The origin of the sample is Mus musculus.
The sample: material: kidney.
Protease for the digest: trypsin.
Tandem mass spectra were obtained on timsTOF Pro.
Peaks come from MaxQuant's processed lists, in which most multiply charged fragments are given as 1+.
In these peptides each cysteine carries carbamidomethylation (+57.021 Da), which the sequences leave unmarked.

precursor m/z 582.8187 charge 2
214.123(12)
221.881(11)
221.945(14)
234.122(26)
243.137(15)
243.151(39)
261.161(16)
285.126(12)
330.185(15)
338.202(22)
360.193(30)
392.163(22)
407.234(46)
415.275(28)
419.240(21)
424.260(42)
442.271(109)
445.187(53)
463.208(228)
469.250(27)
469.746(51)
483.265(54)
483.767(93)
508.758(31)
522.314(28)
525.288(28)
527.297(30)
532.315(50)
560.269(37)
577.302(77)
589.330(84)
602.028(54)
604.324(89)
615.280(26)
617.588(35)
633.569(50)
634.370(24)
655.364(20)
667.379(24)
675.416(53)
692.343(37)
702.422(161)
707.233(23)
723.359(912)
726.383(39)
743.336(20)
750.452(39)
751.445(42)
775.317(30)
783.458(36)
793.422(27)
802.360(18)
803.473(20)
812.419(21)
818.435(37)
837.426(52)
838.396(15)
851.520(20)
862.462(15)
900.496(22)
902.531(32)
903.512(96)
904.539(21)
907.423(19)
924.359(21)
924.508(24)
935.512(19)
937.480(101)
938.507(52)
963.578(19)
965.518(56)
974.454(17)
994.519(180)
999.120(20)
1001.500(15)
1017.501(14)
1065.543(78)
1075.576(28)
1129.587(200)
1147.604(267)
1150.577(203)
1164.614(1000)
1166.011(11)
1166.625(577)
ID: GLGK[hydroxyisobutyryl]FICQR (confidence 0.90)
PTMs: hydroxyisobutyrylation on K4 | Elemental formula: C51H85N15O14S | Monoisotopic mass: 1163.6121 Da | Taxon: Mus musculus | Observed mass: 1163.623 Da
Fragment assignments: b4-H2O = 424.260; b4 = 442.271; y3 = 463.208; y6²⁺ = 469.250; internal LGK[hydroxyisobutyryl]F = 532.315; b5 = 589.330; b6 = 702.422; y5 = 723.359; b7 = 862.462; y6 = 937.480; y7 = 994.519; parent = 1164.614